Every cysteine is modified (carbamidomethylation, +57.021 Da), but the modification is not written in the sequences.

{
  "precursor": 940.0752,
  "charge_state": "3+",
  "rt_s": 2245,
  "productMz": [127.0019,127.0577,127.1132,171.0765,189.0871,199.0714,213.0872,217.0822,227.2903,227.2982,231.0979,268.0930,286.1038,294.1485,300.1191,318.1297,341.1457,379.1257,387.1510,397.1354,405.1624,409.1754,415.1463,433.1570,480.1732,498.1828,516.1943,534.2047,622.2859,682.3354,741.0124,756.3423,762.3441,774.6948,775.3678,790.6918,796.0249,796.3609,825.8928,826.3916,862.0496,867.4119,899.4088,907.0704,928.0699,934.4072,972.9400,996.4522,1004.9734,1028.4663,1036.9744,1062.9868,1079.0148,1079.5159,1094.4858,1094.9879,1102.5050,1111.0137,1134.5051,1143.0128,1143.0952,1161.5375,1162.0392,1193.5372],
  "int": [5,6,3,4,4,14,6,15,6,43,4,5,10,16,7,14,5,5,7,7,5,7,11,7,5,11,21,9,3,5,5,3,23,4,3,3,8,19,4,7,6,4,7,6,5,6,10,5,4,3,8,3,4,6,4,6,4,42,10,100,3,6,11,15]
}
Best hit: ESSETPDQFM(ox)TADETRNLQNVDM(ox)K (almost certain, 99%)
Modified residues: oxidation on M10 and oxidation on M23 | Calculated mass: 2817.2069 Da | Precursor mass error: -1.1 ppm | Intensity explained: 66% | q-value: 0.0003 | Source protein: CD44 antigen (CD44, P16070) | Taxon: Homo sapiens
Peak labels: 294.1485 is y2, 409.1754 is y3, 622.2859 is y5, 682.3354 is y11++, 775.3678 is y13++, 825.8928 is y14++, 899.4088 is y15++, 972.9400 is y16++, 1036.9744 is y17++, 1094.4858 is y18++, 1143.0128 is y19++, 1193.5372 is y20++, 217.0822 is b2, 433.1570 is b4, 534.2047 is b5, 867.4119 is y15-CH4SO++, 1004.9734 is y17-CH4SO++, 1028.4663 is y17-NH3++, 1111.0137 is y19-CH4SO++, 1134.5051 is y19-NH3++, 1161.5375 is y20-CH4SO++, 199.0714 is b2-H2O, 286.1038 is b3-H2O, 415.1463 is b4-H2O, 516.1943 is b5-H2O, 189.0871 is a2, 405.1624 is a4, 934.4072 is precursor-NH3+++, 213.0872 is int. PD, 231.0979 is int. ET, 300.1191 is int. SET-H2O, 318.1297 is int. SET, 341.1457 is int. PDQ, 826.3916 is y14++ isotope, 1094.9879 is y18++ isotope, 1162.0392 is y20-CH4SO++ isotope

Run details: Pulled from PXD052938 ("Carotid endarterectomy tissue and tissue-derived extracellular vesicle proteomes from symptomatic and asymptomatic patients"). In terms of species, the sample is from Homo sapiens. Proteins were proteolysed with trypsin. Fragmentation: HCD; instrument: Orbitrap Exploris 480.